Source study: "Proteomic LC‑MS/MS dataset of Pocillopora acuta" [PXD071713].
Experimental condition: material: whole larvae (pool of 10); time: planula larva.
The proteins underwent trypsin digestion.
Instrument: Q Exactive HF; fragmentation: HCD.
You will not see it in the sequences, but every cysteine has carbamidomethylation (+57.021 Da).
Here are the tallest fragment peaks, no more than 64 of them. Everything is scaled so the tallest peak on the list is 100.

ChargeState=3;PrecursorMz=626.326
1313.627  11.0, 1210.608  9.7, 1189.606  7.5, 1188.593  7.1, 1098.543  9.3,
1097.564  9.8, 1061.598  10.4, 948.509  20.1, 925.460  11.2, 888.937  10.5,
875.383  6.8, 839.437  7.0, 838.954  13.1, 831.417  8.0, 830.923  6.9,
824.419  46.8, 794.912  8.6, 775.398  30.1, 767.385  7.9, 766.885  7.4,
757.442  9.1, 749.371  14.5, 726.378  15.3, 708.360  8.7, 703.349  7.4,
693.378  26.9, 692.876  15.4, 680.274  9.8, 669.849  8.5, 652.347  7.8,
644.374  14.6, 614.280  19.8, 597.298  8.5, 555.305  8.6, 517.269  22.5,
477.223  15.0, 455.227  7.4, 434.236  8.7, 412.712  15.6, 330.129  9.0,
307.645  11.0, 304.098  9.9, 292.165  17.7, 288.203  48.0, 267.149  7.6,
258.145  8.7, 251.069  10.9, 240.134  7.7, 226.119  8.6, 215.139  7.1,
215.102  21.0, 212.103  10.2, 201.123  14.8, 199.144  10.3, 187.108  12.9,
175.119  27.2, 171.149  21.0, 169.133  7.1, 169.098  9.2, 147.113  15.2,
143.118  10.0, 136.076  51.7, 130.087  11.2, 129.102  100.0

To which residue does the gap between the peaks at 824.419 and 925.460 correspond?
The gap comes to 101.041. The residue that fits is threonine (T), residue mass 101.048.

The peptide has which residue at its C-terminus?
R, arginine.

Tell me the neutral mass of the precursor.
1875.956 Da, found by subtracting 1.00728 from the m/z and multiplying the difference by 3.

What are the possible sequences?
VDIPNKDGLTPLHCAAR
Confidence: 99%
Alternative assignments: none found

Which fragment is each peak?
y1+ 175.119
a2+ 187.108
b2+ 215.102
y5++ 307.645
y7++ 412.712
internal-PNKD 455.227
y4+ 477.223
y14+++ 517.269
y5+ 614.280
y12++ 669.849
y14-NH3++ 766.885
y14-NH3++ 13C 767.385
y14++ 775.398
y7+ 824.419
y8+ 925.460
y11+ 1210.608